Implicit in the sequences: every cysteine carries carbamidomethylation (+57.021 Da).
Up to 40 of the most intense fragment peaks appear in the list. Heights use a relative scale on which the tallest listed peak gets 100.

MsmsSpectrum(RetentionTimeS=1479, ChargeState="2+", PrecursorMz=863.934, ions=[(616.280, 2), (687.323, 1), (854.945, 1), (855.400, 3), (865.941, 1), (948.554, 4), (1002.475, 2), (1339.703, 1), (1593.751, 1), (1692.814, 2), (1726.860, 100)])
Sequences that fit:
* SATEFNEPNVLHQIK, 60%
Assigned peaks: 948.554 -> y8, 854.945 -> precursor-18^2

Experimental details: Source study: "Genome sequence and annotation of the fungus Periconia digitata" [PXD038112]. This sample is of Periconia digitata origin. Sample conditions: strain: Y3 (CNCM I-4278); material: mycelium. The sample was digested using trypsin. Instrument of acquisition: timsTOF Pro.